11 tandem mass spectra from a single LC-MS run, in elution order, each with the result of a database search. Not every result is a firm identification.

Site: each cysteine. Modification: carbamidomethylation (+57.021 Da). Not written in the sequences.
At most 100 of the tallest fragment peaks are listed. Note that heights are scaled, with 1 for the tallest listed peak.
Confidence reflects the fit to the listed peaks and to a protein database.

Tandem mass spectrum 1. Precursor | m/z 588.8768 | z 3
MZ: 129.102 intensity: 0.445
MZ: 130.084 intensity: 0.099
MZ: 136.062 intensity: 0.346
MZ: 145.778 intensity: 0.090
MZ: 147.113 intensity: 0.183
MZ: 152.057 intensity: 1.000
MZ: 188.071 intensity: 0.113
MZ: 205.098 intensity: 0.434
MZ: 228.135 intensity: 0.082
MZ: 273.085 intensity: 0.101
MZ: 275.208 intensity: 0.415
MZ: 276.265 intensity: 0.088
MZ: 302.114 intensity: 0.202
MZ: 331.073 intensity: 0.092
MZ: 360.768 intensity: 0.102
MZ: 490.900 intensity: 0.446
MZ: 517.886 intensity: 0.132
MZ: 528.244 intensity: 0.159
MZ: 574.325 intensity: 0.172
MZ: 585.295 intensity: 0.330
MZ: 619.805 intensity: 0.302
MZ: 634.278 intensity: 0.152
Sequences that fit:
  S[Phospho]YS[Phospho]PDGKES[Phospho]PSDKK: uncertain, 55%
  SY[Phospho]S[Phospho]PDGKES[Phospho]PSDKK: outside chance, 30%
The site of the modification is ambiguous.
Organism: Homo sapiens
Precursor neutral mass: 1763.609 Da
Fragment matches (first sequence):
| m/z | ion |
|---|---|
| 147.113 | y1 |
| 275.208 | y2 |
| 574.325 | y5 |
| 528.244 | y9++ |
| 634.278 | y11++ |
| 331.073 | b2 |
| 129.102 | y1-H2O |
| 130.084 | y1-NH3 |
| 585.295 | y11-H3PO4++ |

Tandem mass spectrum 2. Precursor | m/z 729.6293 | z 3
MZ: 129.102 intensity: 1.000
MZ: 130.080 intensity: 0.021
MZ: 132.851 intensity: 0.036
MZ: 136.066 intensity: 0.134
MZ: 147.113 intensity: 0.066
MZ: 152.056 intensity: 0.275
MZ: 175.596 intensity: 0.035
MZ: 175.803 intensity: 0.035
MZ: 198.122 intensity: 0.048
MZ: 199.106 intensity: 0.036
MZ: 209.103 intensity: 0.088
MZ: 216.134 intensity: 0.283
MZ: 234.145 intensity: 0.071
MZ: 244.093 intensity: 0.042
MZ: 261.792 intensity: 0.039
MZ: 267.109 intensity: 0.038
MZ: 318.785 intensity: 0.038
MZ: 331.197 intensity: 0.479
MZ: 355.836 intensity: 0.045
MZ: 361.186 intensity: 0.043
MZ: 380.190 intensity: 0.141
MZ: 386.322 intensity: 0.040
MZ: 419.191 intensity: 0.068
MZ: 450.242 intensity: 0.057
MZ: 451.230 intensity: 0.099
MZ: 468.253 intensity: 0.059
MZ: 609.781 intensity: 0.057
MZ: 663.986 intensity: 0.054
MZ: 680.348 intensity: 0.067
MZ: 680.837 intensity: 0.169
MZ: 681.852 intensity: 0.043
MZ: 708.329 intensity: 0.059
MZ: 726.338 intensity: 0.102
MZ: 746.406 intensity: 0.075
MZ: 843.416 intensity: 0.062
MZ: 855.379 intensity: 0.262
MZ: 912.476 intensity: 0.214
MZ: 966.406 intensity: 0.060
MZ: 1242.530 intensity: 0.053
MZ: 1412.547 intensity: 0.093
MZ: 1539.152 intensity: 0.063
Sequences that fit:
  SKYGLQDS[Phospho]DEEEEEHPSK: probable, 85%
Modified residues: phosphorylation on S8
Calculated monoisotopic mass: 2185.8689 Da
Organism: Homo sapiens
Precursor neutral mass: 2185.866 Da
Fragment matches:
| m/z | ion |
|---|---|
| 147.113 | y1 |
| 234.145 | y2 |
| 331.197 | y3 |
| 468.253 | y4 |
| 726.338 | y6 |
| 855.379 | y7 |
| 216.134 | b2 |
| 129.102 | y1-H2O |
| 450.242 | y4-H2O |
| 451.230 | y4-NH3 |
| 708.329 | y6-H2O |
| 966.406 | y8-H2O |
| 1412.547 | y12-H3PO4 |
| 198.122 | b2-H2O |
| 199.106 | b2-NH3 |
| 361.186 | b3-H2O |
| 419.191 | b4-NH3 |

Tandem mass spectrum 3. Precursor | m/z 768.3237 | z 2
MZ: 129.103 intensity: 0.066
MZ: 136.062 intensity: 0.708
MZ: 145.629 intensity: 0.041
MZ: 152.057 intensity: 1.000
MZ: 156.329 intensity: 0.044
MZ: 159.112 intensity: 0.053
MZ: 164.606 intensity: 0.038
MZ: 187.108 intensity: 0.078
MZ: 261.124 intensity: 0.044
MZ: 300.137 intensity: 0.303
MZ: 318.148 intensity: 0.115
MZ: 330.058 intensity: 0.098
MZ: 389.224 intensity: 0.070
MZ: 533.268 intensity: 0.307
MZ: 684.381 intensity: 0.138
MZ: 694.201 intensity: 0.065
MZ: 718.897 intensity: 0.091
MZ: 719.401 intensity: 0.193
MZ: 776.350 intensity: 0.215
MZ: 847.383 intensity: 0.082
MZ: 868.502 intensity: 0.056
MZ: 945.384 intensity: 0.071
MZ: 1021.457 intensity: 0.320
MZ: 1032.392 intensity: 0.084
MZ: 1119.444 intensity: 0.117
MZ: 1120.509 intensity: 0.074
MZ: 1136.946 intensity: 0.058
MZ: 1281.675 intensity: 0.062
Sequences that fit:
  VSMVSSASSS[Phospho]PSSSR: uncertain, 60%
  VSMVSSAS[Phospho]SSPSSSR: outside chance, 20%
  VSMVSSASS[Phospho]SPSSSR: outside chance, 15%
The site of the modification is ambiguous.
Organism: Homo sapiens
Precursor neutral mass: 1534.633 Da
Fragment matches (first sequence):
| m/z | ion |
|---|---|
| 533.268 | y5 |
| 945.384 | y9 |
| 1032.392 | y10 |
| 1119.444 | y11 |
| 187.108 | b2 |
| 318.148 | b3 |
| 776.350 | y8-H3PO4 |
| 847.383 | y9-H3PO4 |
| 1021.457 | y11-H3PO4 |
| 1120.509 | y12-H3PO4 |
| 300.137 | b3-H2O |
| 159.112 | a2 |

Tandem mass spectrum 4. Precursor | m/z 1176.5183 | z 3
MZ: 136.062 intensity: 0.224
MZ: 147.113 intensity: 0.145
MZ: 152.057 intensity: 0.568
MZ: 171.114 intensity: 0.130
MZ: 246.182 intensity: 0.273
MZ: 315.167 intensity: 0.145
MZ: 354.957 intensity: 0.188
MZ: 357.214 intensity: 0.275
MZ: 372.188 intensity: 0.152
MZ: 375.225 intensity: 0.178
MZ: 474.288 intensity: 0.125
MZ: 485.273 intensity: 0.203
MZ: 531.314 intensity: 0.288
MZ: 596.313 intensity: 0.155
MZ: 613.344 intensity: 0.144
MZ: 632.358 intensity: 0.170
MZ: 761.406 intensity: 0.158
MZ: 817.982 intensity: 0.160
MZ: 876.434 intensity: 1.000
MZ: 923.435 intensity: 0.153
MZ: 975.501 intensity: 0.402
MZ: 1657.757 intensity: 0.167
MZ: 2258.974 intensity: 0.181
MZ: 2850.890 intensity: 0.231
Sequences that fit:
  AVSNIQENTQT[Phospho]PTVQEESEEEEVDETGVEVK: uncertain, 55%
  AVSNIQENTQTPTVQEES[Phospho]EEEEVDETGVEVK: outside chance, 20%
  AVSNIQENTQTPT[Phospho]VQEESEEEEVDETGVEVK: outside chance, 10%
  AVSNIQENT[Phospho]QTPTVQEESEEEEVDETGVEVK: outside chance, 10%
The site of the modification is ambiguous.
Organism: Homo sapiens
Precursor neutral mass: 3526.533 Da
Fragment matches (first sequence):
| m/z | ion |
|---|---|
| 147.113 | y1 |
| 246.182 | y2 |
| 375.225 | y3 |
| 474.288 | y4 |
| 531.314 | y5 |
| 632.358 | y6 |
| 761.406 | y7 |
| 876.434 | y8 |
| 975.501 | y9 |
| 171.114 | b2 |
| 372.188 | b4 |
| 485.273 | b5 |
| 357.214 | y3-H2O |
| 315.167 | internal SNI |

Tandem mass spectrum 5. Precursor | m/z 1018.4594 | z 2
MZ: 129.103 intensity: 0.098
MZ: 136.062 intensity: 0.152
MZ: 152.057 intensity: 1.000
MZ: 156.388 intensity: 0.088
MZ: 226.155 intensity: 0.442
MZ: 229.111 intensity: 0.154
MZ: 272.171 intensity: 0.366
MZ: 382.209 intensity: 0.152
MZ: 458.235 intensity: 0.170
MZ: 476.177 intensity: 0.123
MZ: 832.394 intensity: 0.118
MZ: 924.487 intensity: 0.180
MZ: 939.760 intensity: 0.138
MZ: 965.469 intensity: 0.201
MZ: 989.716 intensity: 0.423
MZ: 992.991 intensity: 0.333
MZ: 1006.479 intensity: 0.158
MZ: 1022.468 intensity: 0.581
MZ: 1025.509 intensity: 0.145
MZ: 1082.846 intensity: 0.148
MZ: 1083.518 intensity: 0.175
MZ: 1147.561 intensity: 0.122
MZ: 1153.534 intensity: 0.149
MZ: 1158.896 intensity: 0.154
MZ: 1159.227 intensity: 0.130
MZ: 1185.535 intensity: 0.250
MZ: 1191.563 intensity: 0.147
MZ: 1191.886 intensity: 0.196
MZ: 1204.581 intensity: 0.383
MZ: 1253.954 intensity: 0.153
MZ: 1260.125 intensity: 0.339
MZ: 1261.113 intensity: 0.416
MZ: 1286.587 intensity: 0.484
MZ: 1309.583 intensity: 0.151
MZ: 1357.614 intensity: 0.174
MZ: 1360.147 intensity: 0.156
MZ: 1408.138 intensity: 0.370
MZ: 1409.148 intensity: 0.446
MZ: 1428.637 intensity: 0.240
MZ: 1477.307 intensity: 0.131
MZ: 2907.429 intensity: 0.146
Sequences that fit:
  GSEGYLAATYPTVGQTS[Phospho]PR via the M+1 peak: probable, 85%
Modified residues: phosphorylation on S17
Calculated monoisotopic mass: 2033.9096 Da
Organism: Homo sapiens
Precursor neutral mass: 2034.904 Da (M+1 peak)
Fragment matches:
| m/z | ion |
|---|---|
| 272.171 | y2 |
| 1022.468 | y9 |
| 1185.535 | y10 |
| 1286.587 | y11 |
| 1357.614 | y12 |
| 1428.637 | y13 |
| 924.487 | y9-H3PO4 |
| 476.177 | b5-H2O |
| 832.394 | b9-H2O |

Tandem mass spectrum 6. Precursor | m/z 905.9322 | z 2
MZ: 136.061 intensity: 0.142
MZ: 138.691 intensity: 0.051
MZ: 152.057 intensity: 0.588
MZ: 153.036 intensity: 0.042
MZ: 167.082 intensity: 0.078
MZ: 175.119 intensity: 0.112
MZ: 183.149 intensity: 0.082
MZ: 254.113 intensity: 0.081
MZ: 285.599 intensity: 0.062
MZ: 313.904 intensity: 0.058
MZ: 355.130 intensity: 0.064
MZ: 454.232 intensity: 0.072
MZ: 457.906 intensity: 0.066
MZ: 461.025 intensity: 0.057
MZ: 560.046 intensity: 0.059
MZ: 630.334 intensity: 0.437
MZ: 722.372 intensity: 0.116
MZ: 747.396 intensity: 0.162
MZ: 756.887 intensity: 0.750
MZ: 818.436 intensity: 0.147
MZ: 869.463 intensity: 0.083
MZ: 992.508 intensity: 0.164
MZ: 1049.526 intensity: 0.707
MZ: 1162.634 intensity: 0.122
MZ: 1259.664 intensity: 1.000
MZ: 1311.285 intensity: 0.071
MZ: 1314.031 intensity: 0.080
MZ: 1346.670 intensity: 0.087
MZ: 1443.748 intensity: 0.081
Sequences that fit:
  SLS[Phospho]PSPLGSSAASTALER: probable, 90%
Modified residues: phosphorylation on S3
Calculated monoisotopic mass: 1809.8510 Da
Organism: Homo sapiens
Precursor neutral mass: 1809.850 Da
Fragment matches:
| m/z | ion |
|---|---|
| 175.119 | y1 |
| 747.396 | y7 |
| 818.436 | y8 |
| 992.508 | y10 |
| 1049.526 | y11 |
| 1259.664 | y13 |
| 630.334 | y13++ |
| 1346.670 | y14 |
| 1443.748 | y15 |
| 722.372 | y15++ |
| 756.887 | y16-H3PO4++ |
| 454.232 | b5-H3PO4 |

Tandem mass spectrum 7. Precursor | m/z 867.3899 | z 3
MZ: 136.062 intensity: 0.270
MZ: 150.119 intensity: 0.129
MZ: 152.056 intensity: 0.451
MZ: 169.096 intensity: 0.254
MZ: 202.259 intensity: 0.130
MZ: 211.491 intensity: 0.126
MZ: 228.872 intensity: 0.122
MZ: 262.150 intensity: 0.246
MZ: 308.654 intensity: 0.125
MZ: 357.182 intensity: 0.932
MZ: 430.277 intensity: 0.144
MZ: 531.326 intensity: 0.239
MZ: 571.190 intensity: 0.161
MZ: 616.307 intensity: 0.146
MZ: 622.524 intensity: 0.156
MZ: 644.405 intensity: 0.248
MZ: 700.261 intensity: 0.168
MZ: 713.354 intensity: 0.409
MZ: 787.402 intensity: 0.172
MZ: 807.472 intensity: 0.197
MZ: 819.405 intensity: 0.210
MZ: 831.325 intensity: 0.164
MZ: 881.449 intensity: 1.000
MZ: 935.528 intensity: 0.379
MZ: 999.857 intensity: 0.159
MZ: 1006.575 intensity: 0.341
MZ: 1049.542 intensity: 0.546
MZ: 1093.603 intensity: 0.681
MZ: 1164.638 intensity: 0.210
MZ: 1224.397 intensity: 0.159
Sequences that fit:
  AES[Phospho]DGEGALQVDLGEPAPAPPAADSR: uncertain, 60%
Precursor neutral mass: 2599.148 Da
Fragment matches:
| m/z | ion |
|---|---|
| 262.150 | y2 |
| 616.307 | y6 |
| 308.654 | y6++ |
| 713.354 | y7 |
| 357.182 | y7++ |
| 881.449 | y9 |
| 1049.542 | y11 |
| 571.190 | b6-H3PO4 |
| 169.096 | internal PA |

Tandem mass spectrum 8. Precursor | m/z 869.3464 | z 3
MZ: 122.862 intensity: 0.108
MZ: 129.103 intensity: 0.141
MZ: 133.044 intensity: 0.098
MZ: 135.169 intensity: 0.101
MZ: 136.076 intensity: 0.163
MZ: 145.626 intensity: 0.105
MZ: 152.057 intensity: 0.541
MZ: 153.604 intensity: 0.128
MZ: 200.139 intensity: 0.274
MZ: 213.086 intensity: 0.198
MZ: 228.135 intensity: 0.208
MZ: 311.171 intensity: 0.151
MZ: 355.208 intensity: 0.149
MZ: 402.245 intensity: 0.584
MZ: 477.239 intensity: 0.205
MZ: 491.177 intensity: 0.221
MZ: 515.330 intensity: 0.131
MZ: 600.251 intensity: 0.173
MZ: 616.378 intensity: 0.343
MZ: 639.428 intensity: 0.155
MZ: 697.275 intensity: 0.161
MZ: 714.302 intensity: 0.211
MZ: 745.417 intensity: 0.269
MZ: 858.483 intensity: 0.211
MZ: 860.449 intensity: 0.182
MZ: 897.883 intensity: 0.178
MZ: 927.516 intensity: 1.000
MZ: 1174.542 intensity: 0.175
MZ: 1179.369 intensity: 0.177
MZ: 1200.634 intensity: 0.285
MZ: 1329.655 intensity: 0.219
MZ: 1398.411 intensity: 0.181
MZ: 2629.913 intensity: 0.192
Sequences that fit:
  NLDNEQPDYDMDS[Phospho]EDETLLNR: probable, 85%
Modified residues: phosphorylation on S13
Calculated monoisotopic mass: 2605.0163 Da
Organism: Homo sapiens
Precursor neutral mass: 2605.017 Da
Fragment matches:
| m/z | ion |
|---|---|
| 402.245 | y3 |
| 515.330 | y4 |
| 616.378 | y5 |
| 745.417 | y6 |
| 860.449 | y7 |
| 228.135 | b2 |
| 714.302 | b6 |
| 897.883 | y15-H3PO4++ |
| 697.275 | b6-NH3 |
| 200.139 | a2 |
| 491.177 | internal PDYD |
| 136.076 | imm. Y |

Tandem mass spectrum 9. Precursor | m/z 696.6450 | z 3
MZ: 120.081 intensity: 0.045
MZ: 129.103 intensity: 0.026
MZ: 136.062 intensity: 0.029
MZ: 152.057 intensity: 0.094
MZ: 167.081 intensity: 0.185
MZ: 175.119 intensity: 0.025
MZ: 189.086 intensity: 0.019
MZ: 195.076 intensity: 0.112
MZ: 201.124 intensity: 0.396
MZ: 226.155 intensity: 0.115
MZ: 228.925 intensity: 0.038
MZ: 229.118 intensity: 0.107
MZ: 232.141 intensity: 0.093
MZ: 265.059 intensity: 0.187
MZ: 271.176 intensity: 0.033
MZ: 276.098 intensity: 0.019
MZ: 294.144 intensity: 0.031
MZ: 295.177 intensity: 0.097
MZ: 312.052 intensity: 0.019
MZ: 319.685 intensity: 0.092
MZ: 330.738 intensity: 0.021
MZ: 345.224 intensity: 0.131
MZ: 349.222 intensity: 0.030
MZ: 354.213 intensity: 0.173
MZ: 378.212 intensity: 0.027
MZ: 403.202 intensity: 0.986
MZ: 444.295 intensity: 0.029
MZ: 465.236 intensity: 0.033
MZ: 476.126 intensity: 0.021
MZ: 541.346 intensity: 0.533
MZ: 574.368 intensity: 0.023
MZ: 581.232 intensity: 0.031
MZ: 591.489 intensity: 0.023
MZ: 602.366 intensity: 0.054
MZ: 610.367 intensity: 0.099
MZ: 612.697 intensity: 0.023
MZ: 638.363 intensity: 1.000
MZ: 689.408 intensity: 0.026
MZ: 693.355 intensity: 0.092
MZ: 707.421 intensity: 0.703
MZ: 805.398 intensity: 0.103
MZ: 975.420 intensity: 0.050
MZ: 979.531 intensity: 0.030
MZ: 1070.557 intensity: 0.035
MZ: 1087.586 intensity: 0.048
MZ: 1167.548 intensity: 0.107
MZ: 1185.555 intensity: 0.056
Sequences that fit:
  DLSTS[Phospho]PKPS[Phospho]PIPS[Phospho]PVLGR: outside chance, 25%
  DLS[Phospho]TS[Phospho]PKPSPIPS[Phospho]PVLGR: outside chance, 25%
  DLS[Phospho]TSPKPS[Phospho]PIPS[Phospho]PVLGR: outside chance, 20%
  DLST[Phospho]S[Phospho]PKPSPIPS[Phospho]PVLGR: outside chance, 10%
The site of the modification is ambiguous.
Organism: Homo sapiens
Precursor neutral mass: 2086.913 Da
Fragment matches (first sequence):
| m/z | ion |
|---|---|
| 175.119 | y1 |
| 232.141 | y2 |
| 345.224 | y3 |
| 444.295 | y4 |
| 541.346 | y5 |
| 271.176 | y5++ |
| 805.398 | y7 |
| 403.202 | y7++ |
| 229.118 | b2 |
| 610.367 | y6-H3PO4 |
| 707.421 | y7-H3PO4 |
| 354.213 | y7-H3PO4++ |
| 975.420 | b9-H3PO4 |
| 1185.555 | b11-H3PO4 |
| 201.124 | a2 |
| 189.086 | internal ST |
| 226.155 | internal PK |
| 265.059 | internal S[Phospho]P |

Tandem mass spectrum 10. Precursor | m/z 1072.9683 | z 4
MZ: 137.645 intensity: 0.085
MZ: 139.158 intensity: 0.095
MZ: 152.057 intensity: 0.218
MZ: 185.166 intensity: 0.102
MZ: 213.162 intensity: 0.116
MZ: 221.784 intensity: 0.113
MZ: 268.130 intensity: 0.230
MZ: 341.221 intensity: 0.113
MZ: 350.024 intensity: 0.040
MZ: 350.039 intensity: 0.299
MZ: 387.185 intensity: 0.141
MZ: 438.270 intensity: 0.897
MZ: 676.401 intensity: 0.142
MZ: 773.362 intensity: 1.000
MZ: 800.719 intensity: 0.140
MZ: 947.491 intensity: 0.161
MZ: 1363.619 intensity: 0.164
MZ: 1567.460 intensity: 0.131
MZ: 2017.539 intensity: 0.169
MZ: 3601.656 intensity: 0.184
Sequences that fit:
  VLPS[Phospho]ISLS[Phospho]PGPQPPKS[Phospho]PGPHSEEEDEAEPSTVPGT[Phospho]PPPK: outside chance, 5%
  VLPSIS[Phospho]LS[Phospho]PGPQPPKS[Phospho]PGPHSEEEDEAEPSTVPGT[Phospho]PPPK: outside chance, 5%
  VLPSISLS[Phospho]PGPQPPKS[Phospho]PGPHS[Phospho]EEEDEAEPSTVPGT[Phospho]PPPK: outside chance, 5%
  VLPSISLS[Phospho]PGPQPPKS[Phospho]PGPHSEEEDEAEPS[Phospho]TVPGT[Phospho]PPPK: outside chance, 5%
The site of the modification is ambiguous.
Precursor neutral mass: 4287.844 Da
Fragment matches (first sequence):
| m/z | ion |
|---|---|
| 341.221 | y3 |
| 438.270 | y4 |
| 773.362 | y7 |
| 387.185 | y7++ |
| 213.162 | b2 |
| 3601.656 | y34-H3PO4 |
| 185.166 | a2 |

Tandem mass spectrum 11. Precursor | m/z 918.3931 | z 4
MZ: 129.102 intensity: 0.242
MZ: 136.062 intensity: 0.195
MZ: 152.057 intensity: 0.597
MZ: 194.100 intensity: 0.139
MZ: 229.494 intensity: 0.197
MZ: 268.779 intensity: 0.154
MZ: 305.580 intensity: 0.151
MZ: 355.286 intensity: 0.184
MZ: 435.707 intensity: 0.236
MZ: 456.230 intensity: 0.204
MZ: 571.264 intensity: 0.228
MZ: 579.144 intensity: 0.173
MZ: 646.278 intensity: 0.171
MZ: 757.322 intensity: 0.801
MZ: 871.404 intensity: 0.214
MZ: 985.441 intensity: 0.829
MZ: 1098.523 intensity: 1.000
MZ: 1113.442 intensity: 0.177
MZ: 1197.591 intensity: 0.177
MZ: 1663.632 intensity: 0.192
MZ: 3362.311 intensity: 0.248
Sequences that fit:
  GKDETDS[Phospho]PTVHLGLDSDSES[Phospho]ELVIDLGEDHSGR via the M+1 peak: outside chance, 20%
  GKDETDS[Phospho]PTVHLGLDSDS[Phospho]ESELVIDLGEDHSGR via the M+1 peak: outside chance, 20%
  GKDETDS[Phospho]PTVHLGLDS[Phospho]DSESELVIDLGEDHSGR via the M+1 peak: outside chance, 20%
  GKDETDS[Phospho]PT[Phospho]VHLGLDSDSESELVIDLGEDHSGR via the M+1 peak: outside chance, 5%
The site of the modification is ambiguous.
Precursor neutral mass: 3669.543 Da (M+1 peak)
Fragment matches (first sequence):
| m/z | ion |
|---|---|
| 456.230 | y4 |
| 571.264 | y5 |
| 757.322 | y7 |
| 435.707 | y8++ |
| 985.441 | y9 |
| 1098.523 | y10 |
| 1197.591 | y11 |
| 646.278 | b6 |

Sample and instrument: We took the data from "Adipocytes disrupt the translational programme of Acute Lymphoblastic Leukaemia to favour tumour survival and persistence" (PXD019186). Sample source (organism): Homo sapiens. The study asks how bone marrow adipocytes change the signalling of acute lymphoblastic leukaemia cells. Nalm-6 cells were co-cultured with 3T3-L1 adipocytes or pre-adipocytes for 24 or 72 h, then profiled by label-free phosphoproteomics. There were two biological replicates per condition, each injected twice. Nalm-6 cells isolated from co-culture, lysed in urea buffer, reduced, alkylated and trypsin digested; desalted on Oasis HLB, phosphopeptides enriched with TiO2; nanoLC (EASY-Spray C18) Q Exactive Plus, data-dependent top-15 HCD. Sample details: strain: Nalm-6; material: leukaemia cells isolated from co-culture; health: acute lymphoblastic leukaemia; medium: RPMI 1640 with 10% FBS; extract: phosphopeptides (TiO2 enrichment). The peptides come from proteins digested with trypsin.